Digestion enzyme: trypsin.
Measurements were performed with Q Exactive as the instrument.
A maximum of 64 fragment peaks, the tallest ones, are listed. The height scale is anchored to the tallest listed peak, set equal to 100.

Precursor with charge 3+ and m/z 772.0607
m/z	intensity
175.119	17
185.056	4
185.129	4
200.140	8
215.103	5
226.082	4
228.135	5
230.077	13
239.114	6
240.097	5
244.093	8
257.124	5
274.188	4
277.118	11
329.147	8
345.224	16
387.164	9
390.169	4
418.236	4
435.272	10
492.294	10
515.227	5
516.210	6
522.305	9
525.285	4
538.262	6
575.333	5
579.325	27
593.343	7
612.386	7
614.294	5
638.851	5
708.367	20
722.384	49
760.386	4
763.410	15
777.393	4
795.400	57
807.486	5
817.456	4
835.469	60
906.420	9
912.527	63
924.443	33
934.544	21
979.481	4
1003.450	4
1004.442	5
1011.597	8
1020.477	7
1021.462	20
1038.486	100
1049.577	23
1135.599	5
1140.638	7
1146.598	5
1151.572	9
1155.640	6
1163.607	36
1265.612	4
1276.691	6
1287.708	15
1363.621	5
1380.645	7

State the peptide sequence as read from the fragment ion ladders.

Since the precursor at m/z 772.0607 has charge 3+, its neutral mass is 2313.160 Da.

We read the y series from the C-terminus, starting from water plus a proton (19.018):
y1 175.119: +156.101 = R
y3 345.224: +170.105 = a gap, perhaps A + V, or G + L/I
y4 492.294: +147.070 = F
y5 579.325: +87.031 = S
y6 708.367: +129.042 = E
y7 795.400: +87.033 = S
y8 924.443: +129.043 = E
y9 1038.486: +114.043 = N
y10 1151.572: +113.086 = L/I
y11 1265.612: +114.040 = N
y12 1380.645: +115.033 = D
Subtract the last y ion from the whole peptide (MH+): 933.52 = an unresolved gap

From a start of one proton (1.007), the b ions read from the N-terminal end:
b2 185.129: +184.122 = a gap, perhaps A + L/I
b4 435.272: +250.143 = a gap, perhaps H + L/I
b5 522.305: +87.033 = S
b6 593.343: +71.038 = A
b7 722.384: +129.041 = E
b8 835.469: +113.085 = L/I
b9 934.544: +99.075 = V
b11 1163.607: +229.063 = a gap, perhaps D + N
b12 1276.691: +113.084 = L/I

What the steps support is [gap 184.122][gap 250.143]SAELVDNLNESESF[gap 170.105]R; they leave the rest open. Read L as L or I.

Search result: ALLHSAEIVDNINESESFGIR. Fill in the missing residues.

184.122: AL, 184.121 by calculation
250.143: LH, 250.143 by calculation
170.105: GI, 170.106 by calculation
Its calculated mass is 2313.160 Da, and the precursor gives 2313.160.

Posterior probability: 99%
Peak labels: 175.119 [y1]; 185.129 [b2]; 200.140 [int NI-CO]; 215.103 [int VD]; 226.082 [int NE-H2O]; 228.135 [int NI]; 230.077 [int DN]; 244.093 [int NE]; 329.147 [int VDN]; 345.224 [y3]; 418.236 [b8 2+]; 435.272 [b4]; 492.294 [y4]; 522.305 [b5]; 525.285 [b10 2+]; 575.333 [b6-H2O]; 579.325 [y5]; 593.343 [b6]; 638.851 [b12 2+]; 708.367 [y6]; 722.384 [b7]; 760.386 [b14 2+]; 777.393 [y7-H2O]; 795.400 [y7]; 817.456 [b8-H2O]; 835.469 [b8]; 924.443 [y8]; 934.544 [b9]; 1020.477 [y9-H2O]; 1021.462 [y9-NH3]; 1038.486 [y9]; 1151.572 [y10]; 1163.607 [b11]; 1265.612 [y11]; 1276.691 [b12]; 1363.621 [y12-NH3]; 1380.645 [y12]